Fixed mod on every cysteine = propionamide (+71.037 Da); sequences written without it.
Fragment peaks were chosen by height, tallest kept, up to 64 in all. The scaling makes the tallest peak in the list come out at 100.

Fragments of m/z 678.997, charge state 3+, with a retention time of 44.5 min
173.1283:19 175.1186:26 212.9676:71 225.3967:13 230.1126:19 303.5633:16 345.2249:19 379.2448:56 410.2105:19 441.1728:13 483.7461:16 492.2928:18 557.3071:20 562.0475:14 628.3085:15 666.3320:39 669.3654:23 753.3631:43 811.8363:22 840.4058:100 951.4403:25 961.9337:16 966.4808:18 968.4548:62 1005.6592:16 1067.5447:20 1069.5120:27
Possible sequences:
* KLHPNDNFTQSSCFGLR	confident
Modified residues: only the fixed ones
Chemical formula: C88H135N27O27S
Calculated mass: 2033.9741 Da
Share of listed intensity explained: 68%
Backbone bonds with an ion: 10 of 16
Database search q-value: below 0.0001
Observed mass: 2033.969 Da
Marked peaks: 840.41 y7, 968.45 y8, 379.24 b3, 753.36 y6, 666.33 y5, 1069.51 y9, 175.12 y1, 951.44 y8-17, 1067.54 b9, 230.11 internal-TQ, 345.22 y3, 410.21 b7^2, 492.29 y4, 966.48 b8, 483.75 b8^2, 441.17 internal-PNDN

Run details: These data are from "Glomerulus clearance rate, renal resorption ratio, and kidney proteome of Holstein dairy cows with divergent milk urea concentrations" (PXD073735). The biological material was derived from Bos taurus. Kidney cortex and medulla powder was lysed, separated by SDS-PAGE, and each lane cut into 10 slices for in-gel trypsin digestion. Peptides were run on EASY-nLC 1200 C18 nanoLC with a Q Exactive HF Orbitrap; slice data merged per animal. Recorded for this sample: strain: German Holstein; material: kidney cortex and medulla; medium: total mixed ration, 15% crude protein. Proteolysis was carried out with trypsin. Note that the instrument was Q Exactive HF.